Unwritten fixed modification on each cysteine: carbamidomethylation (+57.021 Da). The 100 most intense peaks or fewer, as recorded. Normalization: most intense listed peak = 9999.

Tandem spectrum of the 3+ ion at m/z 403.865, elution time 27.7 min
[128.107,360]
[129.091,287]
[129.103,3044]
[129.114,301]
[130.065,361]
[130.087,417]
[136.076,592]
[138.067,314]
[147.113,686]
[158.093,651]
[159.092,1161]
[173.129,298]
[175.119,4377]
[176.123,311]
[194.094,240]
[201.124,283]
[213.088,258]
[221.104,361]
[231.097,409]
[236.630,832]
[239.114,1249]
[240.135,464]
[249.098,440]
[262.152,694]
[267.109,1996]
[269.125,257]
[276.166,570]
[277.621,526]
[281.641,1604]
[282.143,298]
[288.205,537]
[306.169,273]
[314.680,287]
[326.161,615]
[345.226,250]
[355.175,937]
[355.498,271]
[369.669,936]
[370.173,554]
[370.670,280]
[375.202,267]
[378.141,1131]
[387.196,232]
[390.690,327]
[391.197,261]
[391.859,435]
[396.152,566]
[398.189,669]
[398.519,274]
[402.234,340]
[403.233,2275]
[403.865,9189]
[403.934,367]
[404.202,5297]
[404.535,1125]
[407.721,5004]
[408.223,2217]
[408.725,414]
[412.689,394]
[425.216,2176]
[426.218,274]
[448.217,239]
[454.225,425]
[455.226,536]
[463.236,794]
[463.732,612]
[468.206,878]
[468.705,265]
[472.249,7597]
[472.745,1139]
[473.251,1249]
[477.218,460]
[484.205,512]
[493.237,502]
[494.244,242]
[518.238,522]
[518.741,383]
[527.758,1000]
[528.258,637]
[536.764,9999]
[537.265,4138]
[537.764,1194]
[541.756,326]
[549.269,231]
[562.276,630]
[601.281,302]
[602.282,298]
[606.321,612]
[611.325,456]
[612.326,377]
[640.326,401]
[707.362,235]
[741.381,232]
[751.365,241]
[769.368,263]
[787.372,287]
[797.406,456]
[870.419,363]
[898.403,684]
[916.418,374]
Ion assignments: 175.119 is y_1 +R | 375.202 is y_3 +AE | 472.249 is y_4 +P | 236.630 is y_4²⁺ | 314.680 is y_5²⁺ +R | 407.721 is y_6²⁺ +W | 536.764 is y_8²⁺ +EE | 267.109 is b_2 +HE | 396.152 is b_3 +E | 369.669 is b_5²⁺ +WR | 518.238 is b_8²⁺ +PAE | 158.093 is y_1-NH3 | 455.226 is y_4-NH3 | 611.325 is y_5-NH3 | 306.169 is y_5-NH3²⁺ | 797.406 is y_6-NH3 | 463.236 is y_7-H2O²⁺ | 463.732 is y_7-NH3²⁺ | 527.758 is y_8-H2O²⁺ | 249.098 is b_2-H2O | 378.141 is b_3-H2O | 239.114 is a_2 | 398.189 is prec-NH3³⁺ | 403.865 is prec³⁺ | 129.114 is imm. R | 159.092 is imm. W | 176.123 is y_1 13C | 370.173 is b_5²⁺ 13C | 404.202 is prec³⁺ 13C | 404.535 is prec³⁺ 13C2 | 408.223 is y_6²⁺ 13C | 408.725 is y_6²⁺ 13C2 | 473.251 is y_4 13C | 518.741 is b_8²⁺ 13C | 528.258 is y_8-H2O²⁺ 13C | 537.265 is y_8²⁺ 13C | 537.764 is y_8²⁺ 13C2 | 612.326 is y_5-NH3 13C
Peptide candidates: {"HEEWRPAER": "very strong"}
Chemical formula: C52H76N18O16 | Share of listed intensity explained: 68% | Cleavages seen: 7 of 8 | Measured neutral mass: 1208.573 Da | Order not fixed by the main ion series: A7-E8

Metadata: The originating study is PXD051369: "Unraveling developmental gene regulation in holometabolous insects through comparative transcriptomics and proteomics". The material is from Bombyx mori. Experimental condition: material: whole animal; time: pupa, day 3 post-pupation; stage: pupa. The sample was digested using trypsin. Instrument used: Orbitrap Exploris 480. Fragmentation used: HCD.